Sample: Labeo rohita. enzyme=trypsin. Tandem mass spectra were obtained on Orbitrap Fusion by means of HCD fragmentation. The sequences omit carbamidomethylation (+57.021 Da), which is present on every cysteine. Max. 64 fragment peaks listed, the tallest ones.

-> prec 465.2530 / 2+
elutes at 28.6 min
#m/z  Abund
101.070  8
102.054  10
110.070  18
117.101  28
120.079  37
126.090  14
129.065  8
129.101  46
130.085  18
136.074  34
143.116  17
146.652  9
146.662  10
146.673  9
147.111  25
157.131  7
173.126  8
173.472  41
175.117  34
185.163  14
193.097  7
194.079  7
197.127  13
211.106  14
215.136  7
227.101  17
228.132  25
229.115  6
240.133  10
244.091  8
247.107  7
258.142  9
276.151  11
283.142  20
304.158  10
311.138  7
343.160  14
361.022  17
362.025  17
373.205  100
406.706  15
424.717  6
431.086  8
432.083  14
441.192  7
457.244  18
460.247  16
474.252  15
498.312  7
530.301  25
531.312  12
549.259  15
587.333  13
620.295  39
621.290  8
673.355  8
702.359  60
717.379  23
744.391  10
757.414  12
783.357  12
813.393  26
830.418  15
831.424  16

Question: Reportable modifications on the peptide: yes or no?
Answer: Nope.

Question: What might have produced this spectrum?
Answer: VQDLTPEK
Certainty: confident
Alternatives: nothing close

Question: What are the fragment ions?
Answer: {"373.205": "y3", "702.359": "y6", "129.101": "y1-18", "813.393": "y7-17", "147.111": "y1", "228.132": "b2", "130.085": "y1-17", "474.252": "y4", "830.418": "y7", "406.706": "y7-18^2", "211.106": "b2-17", "343.160": "b3", "587.333": "y5", "276.151": "y2", "102.054": "immonium E", "258.142": "y2-18", "101.070": "immonium Q", "229.115": "y4-17^2"}

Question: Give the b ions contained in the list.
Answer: b2 and b3.

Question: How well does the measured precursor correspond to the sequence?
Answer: With a calculated m/z of 465.2506, the error comes to +5.3 ppm.